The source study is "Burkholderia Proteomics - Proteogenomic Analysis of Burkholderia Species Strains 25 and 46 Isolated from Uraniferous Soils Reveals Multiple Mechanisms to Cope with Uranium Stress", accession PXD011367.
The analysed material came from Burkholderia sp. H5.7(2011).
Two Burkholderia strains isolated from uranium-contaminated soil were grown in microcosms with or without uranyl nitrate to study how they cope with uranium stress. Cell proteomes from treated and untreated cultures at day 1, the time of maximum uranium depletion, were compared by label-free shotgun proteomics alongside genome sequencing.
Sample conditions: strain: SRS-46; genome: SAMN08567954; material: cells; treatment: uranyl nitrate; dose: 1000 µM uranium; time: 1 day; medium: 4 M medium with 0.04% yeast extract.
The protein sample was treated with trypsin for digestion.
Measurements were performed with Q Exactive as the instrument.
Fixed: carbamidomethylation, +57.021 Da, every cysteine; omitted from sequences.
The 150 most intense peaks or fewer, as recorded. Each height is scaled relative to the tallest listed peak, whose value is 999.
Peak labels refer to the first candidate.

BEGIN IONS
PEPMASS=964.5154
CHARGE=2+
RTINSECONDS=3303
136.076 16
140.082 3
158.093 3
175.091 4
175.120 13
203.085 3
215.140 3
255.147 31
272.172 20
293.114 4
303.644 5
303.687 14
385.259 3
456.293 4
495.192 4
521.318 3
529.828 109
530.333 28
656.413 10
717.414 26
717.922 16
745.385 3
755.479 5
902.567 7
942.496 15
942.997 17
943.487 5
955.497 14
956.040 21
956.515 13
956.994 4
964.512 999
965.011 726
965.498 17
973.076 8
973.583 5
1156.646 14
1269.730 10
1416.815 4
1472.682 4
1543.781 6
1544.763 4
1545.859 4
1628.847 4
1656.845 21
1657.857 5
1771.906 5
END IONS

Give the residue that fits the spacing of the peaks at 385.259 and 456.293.
The residue matching the gap of 71.034 is alanine (A), residue mass 71.037.

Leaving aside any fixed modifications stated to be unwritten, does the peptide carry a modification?
No modification to report.

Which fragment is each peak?
y1: 175.120
y2: 272.172
y3: 385.259
y4: 456.293
y6: 656.413
y7: 755.479
y9(2+): 529.828
y12(2+): 717.414
b2: 203.085
b4: 495.192
b13: 1543.781
b14: 1656.845
y1-17: 158.093
y2-17: 255.147
y9-17(2+): 521.318
y10-17: 1156.646
y11-17: 1269.730
y12-17: 1416.815
y13-17: 1545.859
a2: 175.091
a14: 1628.847
parent-18(2+): 955.497
parent(2+): 964.512
int YE: 293.114
imm Y: 136.076
y9(2+) iso1: 530.333
y12(2+) iso1: 717.922
parent(2+) iso1: 965.011
b14 iso1: 1657.857

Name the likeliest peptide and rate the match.
- AMYEFLDRFVTVALPR - 99%

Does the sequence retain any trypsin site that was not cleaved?
The chain stayed uncut after R8, which makes 1.

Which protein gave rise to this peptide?
Large ribosomal subunit protein uL5 (rplE, A0A8I1DS95, Burkholderia cepacia), residues 95 to 110; number of other genes with the same peptide: 1.

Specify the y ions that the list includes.
y1, y2, y3, y4, y6, y7, y9 and y12.

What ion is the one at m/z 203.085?
The peak at m/z 203.085 is b2: the first 2 residues (AM), charge 1+.